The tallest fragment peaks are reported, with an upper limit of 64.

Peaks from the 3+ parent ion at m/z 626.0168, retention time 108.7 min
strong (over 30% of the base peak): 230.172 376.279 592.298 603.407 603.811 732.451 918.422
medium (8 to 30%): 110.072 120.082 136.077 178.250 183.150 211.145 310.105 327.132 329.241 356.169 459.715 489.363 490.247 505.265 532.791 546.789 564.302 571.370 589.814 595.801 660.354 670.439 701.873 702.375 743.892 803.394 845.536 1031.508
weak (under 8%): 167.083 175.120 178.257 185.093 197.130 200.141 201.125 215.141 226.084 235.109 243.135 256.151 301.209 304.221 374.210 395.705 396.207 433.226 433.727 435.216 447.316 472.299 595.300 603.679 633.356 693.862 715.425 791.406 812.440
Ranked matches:
#1 (tmt)-GW(diox)SPNDLLENLK(tmt)	90%
Molecular formula: C78[13C]8H136N18[15N]2O26 | Monoisotopic mass: 1875.0144 Da | Explained intensity: 45% | Organism: Desulfitobacterium hafniense
Assignments: tag ion at 230.172, int. PND at 327.132, y1 at 376.279, y2 at 489.363, b2 at 505.265, a3 at 564.302, b3 at 592.298, y3 at 603.407, y4-NH3 at 715.425, y4 at 732.451, b5 at 803.394, y5 at 845.536, b6 at 918.422, b7 at 1031.508

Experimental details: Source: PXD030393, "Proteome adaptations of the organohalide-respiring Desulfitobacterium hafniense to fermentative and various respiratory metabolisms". Species of origin: Desulfitobacterium hafniense DCB-2. Desulfitobacterium hafniense strain DCB-2 was grown in six conditions (pyruvate fermentation and five respiratory combinations of electron donors: pyruvate, lactate, H2; and acceptors: fumarate, the organohalide 3-chloro-4-hydroxyphenylacetate) to identify proteins linked to each energy metabolism. Triplicate cultures (18 samples) were split over two TMT10plex sets with a pooled bridge channel, each set fractionated into 12 OFF-Gel fractions. Sample conditions: strain: DCB-2; material: cells; extract: OFF-Gel peptide fraction; fraction: 01. Cleavage enzyme: trypsin. The peptide ions were fragmented by HCD; the mass spectrometer was Orbitrap Fusion Lumos.